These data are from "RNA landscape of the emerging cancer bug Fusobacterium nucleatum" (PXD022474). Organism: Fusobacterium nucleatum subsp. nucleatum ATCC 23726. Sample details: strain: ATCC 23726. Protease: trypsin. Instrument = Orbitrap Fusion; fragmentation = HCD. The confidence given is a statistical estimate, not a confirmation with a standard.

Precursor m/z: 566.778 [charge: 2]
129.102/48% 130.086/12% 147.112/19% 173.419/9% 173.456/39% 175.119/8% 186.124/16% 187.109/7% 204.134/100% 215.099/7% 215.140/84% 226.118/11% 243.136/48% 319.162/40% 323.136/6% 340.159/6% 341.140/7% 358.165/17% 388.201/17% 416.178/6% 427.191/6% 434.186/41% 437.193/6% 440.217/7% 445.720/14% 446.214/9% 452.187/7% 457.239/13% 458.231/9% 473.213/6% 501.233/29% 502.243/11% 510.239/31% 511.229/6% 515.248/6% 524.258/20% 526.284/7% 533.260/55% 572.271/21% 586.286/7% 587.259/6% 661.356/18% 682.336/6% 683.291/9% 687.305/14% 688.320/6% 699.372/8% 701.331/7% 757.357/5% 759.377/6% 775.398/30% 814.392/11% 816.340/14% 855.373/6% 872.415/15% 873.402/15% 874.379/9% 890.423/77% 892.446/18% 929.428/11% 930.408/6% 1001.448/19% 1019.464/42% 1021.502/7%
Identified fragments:
ion	m/z
y1+	147.112
y2+	204.134
y3+	319.162
y4+	434.186
y5+	533.260
y6+	661.356
y7+	775.398
y7++	388.201
y8+	890.423
y8++	445.720
y9+	1019.464
y9++	510.239
b2+	243.136
b3+	358.165
b6+	699.372
b7+	814.392
b8+	929.428
y1-H2O+	129.102
y1-NH3+	130.086
y2-H2O+	186.124
y2-NH3+	187.109
y4-H2O+	416.178
y5-H2O+	515.248
y8-H2O+	872.415
y8-NH3+	873.402
y8-NH3++	437.193
y9-H2O+	1001.448
y9-H2O++	501.233
b3-H2O+	340.159
b6-NH3+	682.336
a2+	215.140
internal-KVDD	458.231
Leading candidate: IEDNKVDDGK
Probability: 99%
Lower-ranked matches: none found
Formula: C46H77N13O20 | Intensity explained: 73% | Bonds covered: 9 of 9 | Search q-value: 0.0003 | Measured neutral mass: 1131.541 Da